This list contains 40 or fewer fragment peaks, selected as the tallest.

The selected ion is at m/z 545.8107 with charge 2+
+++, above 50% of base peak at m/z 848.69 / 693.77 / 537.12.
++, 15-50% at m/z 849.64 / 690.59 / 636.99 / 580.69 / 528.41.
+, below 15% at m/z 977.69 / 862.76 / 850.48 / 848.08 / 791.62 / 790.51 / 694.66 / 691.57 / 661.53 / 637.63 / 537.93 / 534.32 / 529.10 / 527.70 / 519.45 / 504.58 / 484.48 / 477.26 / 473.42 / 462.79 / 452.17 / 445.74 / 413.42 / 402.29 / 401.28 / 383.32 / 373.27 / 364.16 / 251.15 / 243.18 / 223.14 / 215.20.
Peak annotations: 690.59 is y6, 848.69 is y8, 977.69 is y9, 243.18 is b2, 401.28 is b4, 383.32 is b4-H2O, 215.20 is a2, 373.27 is a4, 537.12 is precursor-H2O^2, 402.29 is b4 iso1, 691.57 is y6 iso1, 849.64 is y8 iso1
Possible identities:
1. LEGTPVYIAK - very likely
PTMs: none | Elemental formula: C51H83N11O15 | Precursor error: -0.2 ppm | Intensity explained: 56% | Residues whose order the peaks leave open: G3-T4, P5-K10

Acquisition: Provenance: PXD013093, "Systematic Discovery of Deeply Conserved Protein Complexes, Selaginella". Organism: Selaginella moellendorffii. Experimental condition: run type: fraction series; material: green tissue; extract: native protein extract, size exclusion chromatography; fraction: SEC fraction 12. Peptides were produced with trypsin as the protease. The measurements were made on Orbitrap Fusion Lumos. Expect fragment mass errors of up to 0.5 m/z.